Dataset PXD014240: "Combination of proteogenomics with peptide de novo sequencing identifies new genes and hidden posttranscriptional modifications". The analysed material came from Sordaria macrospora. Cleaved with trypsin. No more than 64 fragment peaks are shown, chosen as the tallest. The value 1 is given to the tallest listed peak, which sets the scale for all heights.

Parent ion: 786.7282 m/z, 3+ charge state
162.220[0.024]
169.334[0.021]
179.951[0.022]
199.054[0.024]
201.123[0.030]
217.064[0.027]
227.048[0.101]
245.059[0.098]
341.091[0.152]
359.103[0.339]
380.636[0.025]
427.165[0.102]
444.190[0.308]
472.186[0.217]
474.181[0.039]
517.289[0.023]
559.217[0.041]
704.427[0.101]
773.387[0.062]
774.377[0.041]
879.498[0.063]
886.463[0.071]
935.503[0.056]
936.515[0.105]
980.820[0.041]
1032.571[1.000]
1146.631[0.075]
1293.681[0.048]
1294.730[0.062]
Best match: C(pyrocam)TNISGYSTVFLPGSSPSFILK
Assignment confidence: toss-up
Observed mass: 2357.163 Da
Ions assigned: y6 704.427; y9 935.503; y10 1032.571; b2 245.059; b3 359.103; b4 472.186; b5 559.217; b2-H2O 227.048; b3-H2O 341.091; a2 217.064; a4 444.190; internal IS 201.123